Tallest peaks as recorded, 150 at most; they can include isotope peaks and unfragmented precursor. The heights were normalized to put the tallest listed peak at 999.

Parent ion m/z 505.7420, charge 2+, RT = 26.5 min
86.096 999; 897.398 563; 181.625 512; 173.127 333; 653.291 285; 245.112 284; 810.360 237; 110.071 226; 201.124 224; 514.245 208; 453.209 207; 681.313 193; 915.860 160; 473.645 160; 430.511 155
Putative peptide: ISEEVAHPE [0.99]
Chemical formula: C43H67N11O17 | Theoretical neutral mass: 1009.4716 Da | Intensity explained: 69% | Cleavage: one end was not made by the enzyme | Stretches of unproven order: E4-V5, A6-H7, P8-E9
Identified fragments: 86.096: L/I immonium | 897.398: y8 | 173.127: a2 | 245.112: y2 | 810.360: y7 | 110.071: H immonium | 201.124: b2 | 453.209: y4 | 681.313: y6

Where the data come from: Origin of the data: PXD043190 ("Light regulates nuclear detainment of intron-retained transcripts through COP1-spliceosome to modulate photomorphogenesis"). Source species: Arabidopsis thaliana. Conditions of this sample: genotype: DCS2 overexpression (YFP tag); treatment: immunoprecipitation bait DCS2 (YFP tag). The protease here was trypsin. Instrument: Orbitrap Fusion, HCD.